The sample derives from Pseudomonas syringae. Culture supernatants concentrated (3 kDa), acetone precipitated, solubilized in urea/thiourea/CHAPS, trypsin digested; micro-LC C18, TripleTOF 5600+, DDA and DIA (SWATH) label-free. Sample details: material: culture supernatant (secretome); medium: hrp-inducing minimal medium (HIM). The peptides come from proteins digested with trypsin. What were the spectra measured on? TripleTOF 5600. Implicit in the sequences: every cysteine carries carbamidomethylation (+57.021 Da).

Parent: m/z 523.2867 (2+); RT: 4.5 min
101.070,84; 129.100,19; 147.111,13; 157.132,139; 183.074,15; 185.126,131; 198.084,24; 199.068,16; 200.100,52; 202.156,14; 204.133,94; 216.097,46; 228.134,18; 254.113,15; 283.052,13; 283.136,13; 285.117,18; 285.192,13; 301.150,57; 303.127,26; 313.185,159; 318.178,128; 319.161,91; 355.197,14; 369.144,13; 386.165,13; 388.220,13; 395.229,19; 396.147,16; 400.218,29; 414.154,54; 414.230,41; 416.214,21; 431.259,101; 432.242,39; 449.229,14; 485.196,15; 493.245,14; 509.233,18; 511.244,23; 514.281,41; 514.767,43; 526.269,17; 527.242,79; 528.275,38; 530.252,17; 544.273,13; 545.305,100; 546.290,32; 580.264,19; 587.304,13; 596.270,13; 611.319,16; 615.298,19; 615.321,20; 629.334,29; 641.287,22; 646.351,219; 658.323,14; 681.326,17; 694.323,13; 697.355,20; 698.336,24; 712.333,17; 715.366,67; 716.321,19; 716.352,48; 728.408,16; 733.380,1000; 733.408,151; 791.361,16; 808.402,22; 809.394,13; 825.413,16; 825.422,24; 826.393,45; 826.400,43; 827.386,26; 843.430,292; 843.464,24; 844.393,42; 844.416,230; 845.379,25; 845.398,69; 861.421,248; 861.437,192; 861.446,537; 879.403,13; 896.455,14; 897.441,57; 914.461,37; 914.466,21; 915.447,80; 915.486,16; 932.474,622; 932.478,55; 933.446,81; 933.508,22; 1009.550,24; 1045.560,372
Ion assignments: y1 +K 147.11, y2 +G 204.13, y3 +N 318.18, y4 +L 431.26, y5 +N 545.31, y6 +T 646.35, y7 +S 733.38, y8 +Q 861.45, y9 +A 932.48, b2 +IA 185.13, b3 +Q 313.19, b4 +S 400.22, b6 +TN 615.32, y1-H2O 129.10, y3-NH3 301.15, y4-NH3 414.23, y5-NH3 528.28, y6-NH3 629.33, y7-H2O 715.37, y7-NH3 716.35, y8-H2O 843.43, y8-NH3 844.42, y9-H2O 914.47, y9-NH3 915.45, b8-NH3 825.41, a2 157.13, a3 285.19, precursor-H2O(2+) 514.28, precursor-NH3(2+) 514.77, precursor 1045.56, internal QS 216.10, internal NL 228.13, internal STN-H2O 285.12, internal STN 303.13, internal STNL 416.21, Q immonium 101.07
Assignment: IAQSTNLNGK
Estimated confidence: 99%
PTMs: none; Precursor mass error: +2.4 ppm; Bonds covered: 9 of 9; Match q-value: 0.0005; Observed mass: 1044.559 Da; Order not fixed by the main ion series: none